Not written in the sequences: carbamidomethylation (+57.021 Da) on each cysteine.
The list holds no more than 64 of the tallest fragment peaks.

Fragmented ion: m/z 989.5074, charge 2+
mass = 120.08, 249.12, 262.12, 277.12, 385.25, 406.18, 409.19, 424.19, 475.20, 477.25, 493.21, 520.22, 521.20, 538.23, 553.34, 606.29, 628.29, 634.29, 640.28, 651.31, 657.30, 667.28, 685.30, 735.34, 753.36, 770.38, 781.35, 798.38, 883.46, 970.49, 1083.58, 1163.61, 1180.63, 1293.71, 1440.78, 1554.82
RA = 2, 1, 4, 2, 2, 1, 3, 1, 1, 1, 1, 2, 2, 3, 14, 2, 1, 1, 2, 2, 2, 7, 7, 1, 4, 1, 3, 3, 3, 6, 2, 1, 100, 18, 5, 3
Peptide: EFFNFLPLSSQDPAPIR, 0.99
Monoisotopic mass: 1976.9996 Da; Intensity explained: 93%; Backbone bonds with an ion: 10 of 16; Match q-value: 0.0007; Protein: Propionyl-CoA carboxylase beta chain, mitochondrial (Pccb, Q99MN9); Neutral mass: 1977.000 Da
Peak identities: 385.25 is y3 +PIR; 553.34 is y5 +PA; 883.46 is y8 +SQD; 970.49 is y9 +S; 1083.58 is y10 +L; 1180.63 is y11 +P; 1293.71 is y12 +L; 1440.78 is y13 +F; 1554.82 is y14 +N; 277.12 is b2 +EF; 424.19 is b3 +F; 538.23 is b4 +N; 685.30 is b5 +F; 798.38 is b6 +L; 1163.61 is y11-17; 406.18 is b3-18; 520.22 is b4-18; 521.20 is b4-17; 667.28 is b5-18; 781.35 is b6-17; 249.12 is a2; 657.30 is a5; 770.38 is a6; 262.12 is FN internal; 409.19 is FFN internal; 628.29 is PLSSQD internal; 120.08 is imm(F)

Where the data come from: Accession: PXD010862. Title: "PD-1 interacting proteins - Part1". The sample derives from Mus musculus. Protein cleavage by trypsin. MS used: Orbitrap Fusion Lumos. Fragment peaks have been charge-reduced to 1+ wherever their charge could be determined.